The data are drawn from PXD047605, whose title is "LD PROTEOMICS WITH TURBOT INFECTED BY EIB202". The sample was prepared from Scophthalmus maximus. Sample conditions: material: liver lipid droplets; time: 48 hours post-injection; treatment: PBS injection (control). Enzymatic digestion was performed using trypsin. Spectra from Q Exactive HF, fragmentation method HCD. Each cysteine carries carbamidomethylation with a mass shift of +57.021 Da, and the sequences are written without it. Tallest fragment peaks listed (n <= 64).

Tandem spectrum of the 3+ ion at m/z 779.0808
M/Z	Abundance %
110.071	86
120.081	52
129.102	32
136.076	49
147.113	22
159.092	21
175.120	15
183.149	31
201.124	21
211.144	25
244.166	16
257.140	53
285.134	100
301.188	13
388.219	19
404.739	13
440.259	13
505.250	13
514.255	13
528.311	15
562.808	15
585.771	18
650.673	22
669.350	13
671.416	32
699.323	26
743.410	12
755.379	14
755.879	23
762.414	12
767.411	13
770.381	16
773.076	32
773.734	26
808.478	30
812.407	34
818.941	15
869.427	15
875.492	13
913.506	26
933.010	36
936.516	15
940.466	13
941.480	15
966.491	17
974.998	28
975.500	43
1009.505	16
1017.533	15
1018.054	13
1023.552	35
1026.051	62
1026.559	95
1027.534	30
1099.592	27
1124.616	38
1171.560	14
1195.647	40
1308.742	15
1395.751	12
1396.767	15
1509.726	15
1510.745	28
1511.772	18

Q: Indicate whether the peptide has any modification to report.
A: Yes, this peptide has deamidation on N4.

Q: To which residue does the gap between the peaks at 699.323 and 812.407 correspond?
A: Here the gap is 113.084, a match for leucine or isoleucine (L/I) with its residue mass of 113.084.

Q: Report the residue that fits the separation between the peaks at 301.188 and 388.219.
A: The spacing of 87.031 matches serine (S), whose residue mass is 87.032.

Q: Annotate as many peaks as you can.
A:
y1 +K	147.113
y2 +P	244.166
y3 +G	301.188
y4 +S	388.219
y7 +GLL	671.416
y8 +H	808.478
y8^2	404.739
y9 +Q	936.516
y10 +S	1023.552
y11 +T	1124.616
y11^2	562.808
y12 +A	1195.647
y13 +L	1308.742
y14 +S	1395.751
y15^2 +Q	762.414
y16^2 +I	818.941
y17^2 +L	875.492
y18^2 +N(+0.98)	933.010
y19^2 +W	1026.051
y20^2 +F	1099.592
b2 +HF	285.134
b5 +WN(+0.98)L	699.323
b6 +I	812.407
b7 +Q	940.466
b8^2 +S	514.255
y1-H2O	129.102
y19-NH3^2	1017.533
b8-H2O	1009.505
b8-H2O^2	505.250
b13-H2O	1509.726
b13-NH3	1510.745
b13-H2O^2	755.379
b13-NH3^2	755.879
a2	257.140
precursor-H2O^3	773.076
int SL	201.124
imm. H	110.071
imm. F	120.081
imm. W	159.092
y19^2 isotope	1026.559

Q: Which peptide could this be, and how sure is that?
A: HFWN(+0.98)LIQSLATSQHGLLSGPK (0.98)

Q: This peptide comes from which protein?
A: S100/CaBP-9k-type calcium binding subdomain domain-containing protein (s100v2, A0A8D3BGV0), residues 80 to 100; it is shared, with other genes numbering 1.